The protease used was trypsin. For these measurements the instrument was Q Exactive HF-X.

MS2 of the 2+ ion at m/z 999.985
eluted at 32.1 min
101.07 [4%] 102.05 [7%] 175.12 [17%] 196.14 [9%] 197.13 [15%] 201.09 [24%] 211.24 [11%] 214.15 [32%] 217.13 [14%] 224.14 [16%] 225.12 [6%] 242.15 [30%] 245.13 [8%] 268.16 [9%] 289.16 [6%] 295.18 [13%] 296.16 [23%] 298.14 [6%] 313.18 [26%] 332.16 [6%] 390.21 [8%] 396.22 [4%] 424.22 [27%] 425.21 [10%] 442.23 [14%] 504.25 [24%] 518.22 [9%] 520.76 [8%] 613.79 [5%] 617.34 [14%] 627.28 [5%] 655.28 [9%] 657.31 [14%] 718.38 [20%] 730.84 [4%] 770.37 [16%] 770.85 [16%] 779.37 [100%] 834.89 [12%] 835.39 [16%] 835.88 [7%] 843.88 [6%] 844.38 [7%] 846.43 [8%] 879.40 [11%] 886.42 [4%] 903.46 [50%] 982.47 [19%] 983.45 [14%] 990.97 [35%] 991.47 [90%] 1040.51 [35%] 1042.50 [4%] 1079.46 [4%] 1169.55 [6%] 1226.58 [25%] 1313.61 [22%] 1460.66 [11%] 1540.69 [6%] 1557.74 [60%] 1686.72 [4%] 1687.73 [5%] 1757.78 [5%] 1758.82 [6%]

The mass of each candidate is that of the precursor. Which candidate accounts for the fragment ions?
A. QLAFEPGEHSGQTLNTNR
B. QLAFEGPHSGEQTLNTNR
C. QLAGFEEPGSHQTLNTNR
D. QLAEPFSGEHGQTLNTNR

D, which is QLAEPFSGEHGQTLNTNR.

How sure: confident
Fragment annotation:
y14++: 779.37
parent-NH3++: 991.47
y14: 1557.74
y8: 903.46
y9: 1040.51
parent-H2O++: 990.97
a2: 214.15
b2: 242.15
b4-H2O: 424.22
b3: 313.18
y11: 1226.58
internal AE: 201.09
y4: 504.25
b3-NH3: 296.16
y12: 1313.61
y6: 718.38
y1: 175.12
y15-NH3++: 835.39
y14-H2O++: 770.37
y14-NH3++: 770.85
b2-H2O: 224.14
y5: 617.34
b4: 442.23
internal PF-CO: 217.13
y12++: 657.31
b3-H2O: 295.18
y15-H2O++: 834.89
y16++: 879.40
y13: 1460.66
internal PFSGE: 518.22
internal PFSGEH: 655.28
y3: 390.21
internal PF: 245.13
y7: 846.43
y9++: 520.76
E immonium: 102.05
y15++ isotope: 844.38
y15++: 843.88
b2-NH3: 225.12
y14-NH3: 1540.69
y2: 289.16
internal PFS: 332.16
y10: 1169.55
internal AEP: 298.14
y11++: 613.79
a1: 101.07
y13++: 730.84
y8-NH3: 886.42
b10-NH3: 1079.46